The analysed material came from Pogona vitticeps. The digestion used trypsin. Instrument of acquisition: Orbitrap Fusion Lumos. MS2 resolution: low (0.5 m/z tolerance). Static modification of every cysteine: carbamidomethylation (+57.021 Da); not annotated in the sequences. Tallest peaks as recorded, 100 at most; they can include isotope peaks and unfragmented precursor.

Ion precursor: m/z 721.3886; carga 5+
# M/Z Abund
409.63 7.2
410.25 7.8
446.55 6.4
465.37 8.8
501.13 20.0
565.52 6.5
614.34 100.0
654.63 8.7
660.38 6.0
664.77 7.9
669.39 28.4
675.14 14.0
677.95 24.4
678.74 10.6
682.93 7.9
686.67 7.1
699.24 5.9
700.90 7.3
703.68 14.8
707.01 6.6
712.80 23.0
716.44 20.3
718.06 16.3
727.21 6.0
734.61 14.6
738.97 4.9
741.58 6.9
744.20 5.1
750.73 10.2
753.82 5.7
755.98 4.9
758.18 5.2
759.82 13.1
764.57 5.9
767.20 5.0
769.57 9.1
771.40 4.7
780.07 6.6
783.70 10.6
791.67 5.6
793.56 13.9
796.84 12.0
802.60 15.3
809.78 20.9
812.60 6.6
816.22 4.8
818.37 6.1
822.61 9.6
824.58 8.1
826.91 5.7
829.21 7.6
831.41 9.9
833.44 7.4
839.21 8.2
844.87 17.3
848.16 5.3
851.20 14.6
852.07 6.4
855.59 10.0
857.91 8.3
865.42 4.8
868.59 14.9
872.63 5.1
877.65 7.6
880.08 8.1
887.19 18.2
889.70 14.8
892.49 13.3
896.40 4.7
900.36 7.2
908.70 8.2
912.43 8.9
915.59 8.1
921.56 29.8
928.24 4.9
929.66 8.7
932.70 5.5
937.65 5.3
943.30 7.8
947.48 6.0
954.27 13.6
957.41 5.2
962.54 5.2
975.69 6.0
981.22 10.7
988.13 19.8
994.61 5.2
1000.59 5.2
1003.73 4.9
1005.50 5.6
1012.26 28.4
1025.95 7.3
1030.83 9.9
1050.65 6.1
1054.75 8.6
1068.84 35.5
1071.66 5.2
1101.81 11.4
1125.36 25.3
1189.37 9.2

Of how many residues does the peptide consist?
Peptide length = 34 residues.

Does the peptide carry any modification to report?
No, none.

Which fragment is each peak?
y6 669.39 | y12^2+ 677.95 | y13^2+ +L 734.61 | y28^3+ 988.13 | b11 1071.66 | b21^2+ 1068.84 | b22^2+ +L 1125.36 | b23^2+ +Q 1189.37 | b9^2+ or y8^2+ 465.37 | y19^3+ or b20^3+ 675.14 | b14^2+ or b21^3+ 712.80 | y24^3+ or b25^3+ 868.59 | y25^3+ or b26^3+ 892.49 | b9-NH3 or y8-NH3 912.43 | y8 or b9 929.66 | y19^2+ or b20^2+ 1012.26 | parent-H2O^5+ 718.06

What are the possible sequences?
GKSQQLTVSAAQKPRPSSGNLLQPEAPYGPPRSR [0.99]

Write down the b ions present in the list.
b11, b21, b22 and b23.

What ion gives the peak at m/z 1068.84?
For m/z 1068.84, the assignment is b21^2+: the first 21 residues (GKSQQLTVSAAQKPRPSSGNL), charge 2+.

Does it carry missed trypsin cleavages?
2; cleavage was missed after K2 and R32.